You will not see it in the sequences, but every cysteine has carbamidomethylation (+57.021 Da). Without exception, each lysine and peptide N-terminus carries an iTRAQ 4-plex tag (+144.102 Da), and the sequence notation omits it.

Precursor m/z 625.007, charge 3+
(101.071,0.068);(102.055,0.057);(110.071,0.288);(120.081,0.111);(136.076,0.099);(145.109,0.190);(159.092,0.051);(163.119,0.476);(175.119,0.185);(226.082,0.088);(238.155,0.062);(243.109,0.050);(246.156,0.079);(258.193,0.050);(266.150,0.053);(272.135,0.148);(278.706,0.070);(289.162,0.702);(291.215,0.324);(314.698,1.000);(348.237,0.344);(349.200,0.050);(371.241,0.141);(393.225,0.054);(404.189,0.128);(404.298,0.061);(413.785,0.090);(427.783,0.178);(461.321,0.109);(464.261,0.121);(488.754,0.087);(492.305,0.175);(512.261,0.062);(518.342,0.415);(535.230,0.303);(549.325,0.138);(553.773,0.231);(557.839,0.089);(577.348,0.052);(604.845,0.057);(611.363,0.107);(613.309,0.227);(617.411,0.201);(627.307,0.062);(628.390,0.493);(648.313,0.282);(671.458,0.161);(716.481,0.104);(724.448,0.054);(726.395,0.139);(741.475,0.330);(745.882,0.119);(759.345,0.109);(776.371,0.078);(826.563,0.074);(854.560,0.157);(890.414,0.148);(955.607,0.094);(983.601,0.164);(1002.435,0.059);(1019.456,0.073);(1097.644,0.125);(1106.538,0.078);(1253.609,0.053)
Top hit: IRVDILENQLMDNR
How sure: 0.99
Other possibilities: none close
Mods: only the fixed ones
Formula: C76[13C]3H137N24[15N]O25S
Monoisotopic mass: 1872.0009 Da
Share of listed intensity explained: 56%
Cleavages seen: 11 of 13
Protein: Glutathione S-transferase Mu 7 (Gstm7, Q80W21)
Residues: 95-108
Taxon: Mus musculus
Neutral mass: 1871.999 Da
Fragment assignments: 101.071 (imm(Q)), 102.055 (imm(E)), 145.109 (tag ion), 175.119 (y1), 243.109 (int NQ), 258.193 (b1), 272.135 (y2-NH3), 289.162 (y2), 314.698 (b4²⁺), 371.241 (b5²⁺), 404.189 (y3), 427.783 (b6²⁺), 492.305 (b7²⁺), 535.230 (y4), 549.325 (b8²⁺), 604.845 (b9-NH3²⁺), 611.363 (b4-NH3), 628.390 (b4), 648.313 (y5), 724.448 (b5-NH3), 741.475 (b5), 759.345 (y6-NH3), 776.371 (y6), 826.563 (a6), 854.560 (b6), 890.414 (y7), 955.607 (a7), 983.601 (b7), 1002.435 (y8-NH3), 1019.456 (y8), 1097.644 (b8)

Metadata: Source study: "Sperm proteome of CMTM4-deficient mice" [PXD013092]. Sample origin: Mus musculus. Conditions of this sample: material: sperm; itraq mix: Cmtm4 knockout and wild type. Protease used: trypsin. The mass spectrometer was Q Exactive.